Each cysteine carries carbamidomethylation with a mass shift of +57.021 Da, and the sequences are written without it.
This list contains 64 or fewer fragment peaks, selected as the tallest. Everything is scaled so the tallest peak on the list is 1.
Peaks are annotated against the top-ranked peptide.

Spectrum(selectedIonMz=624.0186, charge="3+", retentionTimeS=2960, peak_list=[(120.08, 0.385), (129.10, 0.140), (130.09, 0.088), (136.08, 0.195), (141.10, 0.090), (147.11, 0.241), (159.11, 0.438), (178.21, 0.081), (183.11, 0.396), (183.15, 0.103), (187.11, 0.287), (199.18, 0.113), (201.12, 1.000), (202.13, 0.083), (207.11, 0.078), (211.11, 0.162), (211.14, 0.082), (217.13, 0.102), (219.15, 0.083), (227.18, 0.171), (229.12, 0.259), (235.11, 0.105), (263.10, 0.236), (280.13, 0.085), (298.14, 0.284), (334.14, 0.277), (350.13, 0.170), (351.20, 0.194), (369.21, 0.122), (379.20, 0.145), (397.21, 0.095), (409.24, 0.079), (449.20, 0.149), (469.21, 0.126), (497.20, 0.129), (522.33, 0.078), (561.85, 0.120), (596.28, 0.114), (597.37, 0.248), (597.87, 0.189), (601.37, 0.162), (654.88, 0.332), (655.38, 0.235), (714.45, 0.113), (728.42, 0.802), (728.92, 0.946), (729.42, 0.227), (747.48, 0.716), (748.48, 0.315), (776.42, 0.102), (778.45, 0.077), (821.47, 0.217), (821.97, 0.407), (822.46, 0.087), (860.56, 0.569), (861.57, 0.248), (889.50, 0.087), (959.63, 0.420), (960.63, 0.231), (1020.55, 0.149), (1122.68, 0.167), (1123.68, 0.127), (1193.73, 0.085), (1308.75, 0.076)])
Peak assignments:
129.10: y1-H2O
136.08: imm. Y
147.11: y1
183.11: b3²⁺
199.18: a2
227.18: b2
561.85: y10²⁺
597.37: y11²⁺
860.56: y8
861.57: y8 M+1
1122.68: y10
1123.68: y10 M+1
1193.73: y11
First choice: LIHELAAVYTEAIADIK
Confidence: 0.20
Lower-ranked matches: KPDQDAIIQM[Oxidation]IVELLK [0.10]
Precursor neutral mass: 1869.034 Da

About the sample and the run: Sample conditions: run type: standard; material: synthetic tryptic peptide pool. Mass spectrometer Orbitrap Fusion ETD, fragmentation HCD. Fragment tolerance: 0.5 m/z. Sample: chemically synthesised peptides.